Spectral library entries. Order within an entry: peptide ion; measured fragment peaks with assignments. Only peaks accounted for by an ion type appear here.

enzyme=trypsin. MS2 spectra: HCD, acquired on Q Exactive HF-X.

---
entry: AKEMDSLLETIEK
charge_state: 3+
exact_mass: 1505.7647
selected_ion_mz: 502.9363
ions:
- {m_z: 102.057, rel_int: 1252, ann: "Imm-E"}
- {m_z: 104.055, rel_int: 722, ann: "Imm-M"}
- {m_z: 129.104, rel_int: 4393, ann: "y1-H2O"}
- {m_z: 130.088, rel_int: 1656, ann: "y1-NH3"}
- {m_z: 147.115, rel_int: 3681, ann: "y1"}
- {m_z: 200.142, rel_int: 988, ann: "b2"}
- {m_z: 258.148, rel_int: 3572, ann: "y2-H2O"}
- {m_z: 276.159, rel_int: 4284, ann: "y2"}
- {m_z: 326.175, rel_int: 1901, ann: "internal-LET-H2O"}
- {m_z: 344.186, rel_int: 1630, ann: "internal-LET"}
- {m_z: 366.716, rel_int: 1021, ann: "y6++"}
- {m_z: 389.247, rel_int: 1908, ann: "y3"}
- {m_z: 460.228, rel_int: 726, ann: "b4"}
- {m_z: 490.293, rel_int: 5581, ann: "y4"}
- {m_z: 575.255, rel_int: 1226, ann: "b5"}
- {m_z: 601.330, rel_int: 2421, ann: "y5-H2O"}
- {m_z: 619.339, rel_int: 10000, ann: "y5"}
- {m_z: 662.290, rel_int: 3845, ann: "b6"}
- {m_z: 714.414, rel_int: 720, ann: "y6-H2O"}
- {m_z: 732.426, rel_int: 9012, ann: "y6"}
- {m_z: 757.371, rel_int: 1735, ann: "b7-H2O"}
- {m_z: 775.374, rel_int: 4098, ann: "b7"}
ID confidence: confident

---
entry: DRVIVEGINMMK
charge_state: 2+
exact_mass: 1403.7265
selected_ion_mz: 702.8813
ions:
- {m_z: 104.055, rel_int: 7864, ann: "Imm-M"}
- {m_z: 129.104, rel_int: 4746, ann: "y1-H2O"}
- {m_z: 130.089, rel_int: 3254, ann: "y1-NH3"}
- {m_z: 147.115, rel_int: 7618, ann: "y1"}
- {m_z: 228.138, rel_int: 676, ann: "internal-IN"}
- {m_z: 246.094, rel_int: 570, ann: "internal-NM"}
- {m_z: 255.112, rel_int: 1640, ann: "b2-NH3"}
- {m_z: 260.146, rel_int: 935, ann: "y2-H2O"}
- {m_z: 272.139, rel_int: 860, ann: "b2"}
- {m_z: 278.157, rel_int: 6949, ann: "y2"}
- {m_z: 285.159, rel_int: 992, ann: "internal-GIN"}
- {m_z: 354.182, rel_int: 1248, ann: "b3-NH3"}
- {m_z: 371.209, rel_int: 422, ann: "b3"}
- {m_z: 377.135, rel_int: 444, ann: "internal-NMM"}
- {m_z: 385.219, rel_int: 775, ann: "b7++"}
- {m_z: 409.200, rel_int: 2246, ann: "y3"}
- {m_z: 414.205, rel_int: 500, ann: "internal-EGIN"}
- {m_z: 441.759, rel_int: 1508, ann: "b8++"}
- {m_z: 484.295, rel_int: 1383, ann: "b4"}
- {m_z: 498.785, rel_int: 1963, ann: "b9++"}
- {m_z: 506.219, rel_int: 696, ann: "y4-NH3"}
- {m_z: 523.244, rel_int: 2585, ann: "y4"}
- {m_z: 564.305, rel_int: 2082, ann: "b10++"}
- {m_z: 583.366, rel_int: 1975, ann: "b5"}
- {m_z: 645.366, rel_int: 8452, ann: "y11++"}
- {m_z: 693.349, rel_int: 1814, ann: "y6"}
- {m_z: 693.874, rel_int: 1338, ann: "precursor-H2O++"}
- {m_z: 694.370, rel_int: 3626, ann: "precursor-NH3++"}
- {m_z: 712.409, rel_int: 2832, ann: "b6"}
- {m_z: 769.432, rel_int: 3189, ann: "b7"}
- {m_z: 822.397, rel_int: 1002, ann: "y7"}
- {m_z: 854.520, rel_int: 1379, ann: "a8"}
- {m_z: 882.518, rel_int: 4607, ann: "b8"}
- {m_z: 921.467, rel_int: 1232, ann: "y8"}
- {m_z: 996.560, rel_int: 10000, ann: "b9"}
- {m_z: 1034.544, rel_int: 657, ann: "y9"}
- {m_z: 1099.611, rel_int: 2743, ann: "a10"}
- {m_z: 1127.605, rel_int: 6173, ann: "b10"}
- {m_z: 1133.619, rel_int: 865, ann: "y10"}
- {m_z: 1230.646, rel_int: 1747, ann: "a11"}
- {m_z: 1258.648, rel_int: 3715, ann: "b11"}
ID confidence: confident

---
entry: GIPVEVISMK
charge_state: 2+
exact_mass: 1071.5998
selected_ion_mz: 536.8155
ions:
- {m_z: 102.057, rel_int: 810, ann: "Imm-E"}
- {m_z: 104.055, rel_int: 664, ann: "Imm-M"}
- {m_z: 129.104, rel_int: 2020, ann: "y1-H2O"}
- {m_z: 130.088, rel_int: 1074, ann: "y1-NH3"}
- {m_z: 143.120, rel_int: 5254, ann: "a2"}
- {m_z: 147.115, rel_int: 2023, ann: "y1"}
- {m_z: 169.136, rel_int: 6665, ann: "internal-PV-CO"}
- {m_z: 171.115, rel_int: 895, ann: "b2"}
- {m_z: 173.131, rel_int: 388, ann: "internal-IS-CO"}
- {m_z: 185.167, rel_int: 1373, ann: "internal-VI-CO"}
- {m_z: 197.131, rel_int: 3691, ann: "internal-PV"}
- {m_z: 201.126, rel_int: 1158, ann: "internal-IS"}
- {m_z: 213.162, rel_int: 752, ann: "internal-VI"}
- {m_z: 229.121, rel_int: 1160, ann: "internal-VE"}
- {m_z: 278.157, rel_int: 544, ann: "y2"}
- {m_z: 326.176, rel_int: 1569, ann: "internal-PVE"}
- {m_z: 342.207, rel_int: 552, ann: "internal-EVI"}
- {m_z: 365.190, rel_int: 1499, ann: "y3"}
- {m_z: 425.246, rel_int: 1315, ann: "internal-PVEV"}
- {m_z: 451.760, rel_int: 10000, ann: "y8++"}
- {m_z: 478.277, rel_int: 1050, ann: "y4"}
- {m_z: 577.346, rel_int: 1281, ann: "y5"}
- {m_z: 688.381, rel_int: 540, ann: "y6-H2O"}
- {m_z: 706.390, rel_int: 6641, ann: "y6"}
- {m_z: 805.459, rel_int: 3071, ann: "y7"}
- {m_z: 902.513, rel_int: 2817, ann: "y8"}
ID confidence: confident

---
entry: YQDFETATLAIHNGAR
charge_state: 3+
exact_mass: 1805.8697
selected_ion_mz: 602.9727
ions:
- {m_z: 102.057, rel_int: 1405, ann: "Imm-E"}
- {m_z: 110.073, rel_int: 766, ann: "Imm-H"}
- {m_z: 120.083, rel_int: 1641, ann: "Imm-F"}
- {m_z: 136.078, rel_int: 10000, ann: "Imm-Y"}
- {m_z: 175.121, rel_int: 731, ann: "y1"}
- {m_z: 275.107, rel_int: 1051, ann: "b2-NH3"}
- {m_z: 292.133, rel_int: 2007, ann: "b2"}
- {m_z: 407.163, rel_int: 910, ann: "b3"}
- {m_z: 417.227, rel_int: 1176, ann: "y4"}
- {m_z: 554.289, rel_int: 3137, ann: "y5"}
- {m_z: 562.822, rel_int: 1004, ann: "y11++"}
- {m_z: 667.373, rel_int: 1990, ann: "y6"}
- {m_z: 738.411, rel_int: 3115, ann: "y7"}
- {m_z: 758.400, rel_int: 1084, ann: "y14++"}
- {m_z: 851.498, rel_int: 1434, ann: "y8"}
- {m_z: 952.544, rel_int: 1891, ann: "y9"}
- {m_z: 1023.582, rel_int: 1029, ann: "y10"}
- {m_z: 1124.631, rel_int: 854, ann: "y11"}
ID confidence: confident

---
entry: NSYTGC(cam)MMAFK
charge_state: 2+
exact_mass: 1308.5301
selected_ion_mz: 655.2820
ions:
- {m_z: 120.083, rel_int: 3188, ann: "Imm-F"}
- {m_z: 129.104, rel_int: 3631, ann: "y1-H2O"}
- {m_z: 130.088, rel_int: 1984, ann: "y1-NH3"}
- {m_z: 136.078, rel_int: 10000, ann: "Imm-Y"}
- {m_z: 147.115, rel_int: 4398, ann: "y1"}
- {m_z: 174.090, rel_int: 3828, ann: "a2"}
- {m_z: 184.074, rel_int: 673, ann: "b2-H2O"}
- {m_z: 202.085, rel_int: 3836, ann: "b2"}
- {m_z: 237.127, rel_int: 854, ann: "internal-YT-CO"}
- {m_z: 265.122, rel_int: 1076, ann: "internal-YT"}
- {m_z: 276.176, rel_int: 651, ann: "y2-H2O"}
- {m_z: 294.185, rel_int: 5167, ann: "y2"}
- {m_z: 347.140, rel_int: 1486, ann: "b3-H2O"}
- {m_z: 348.121, rel_int: 705, ann: "b3-NH3"}
- {m_z: 365.151, rel_int: 2256, ann: "b3"}
- {m_z: 365.224, rel_int: 1867, ann: "y3"}
- {m_z: 496.265, rel_int: 1363, ann: "y4"}
- {m_z: 627.307, rel_int: 897, ann: "y5"}
- {m_z: 844.362, rel_int: 3858, ann: "y7"}
- {m_z: 945.411, rel_int: 5442, ann: "y8"}
- {m_z: 1108.471, rel_int: 1992, ann: "y9"}
ID confidence: confident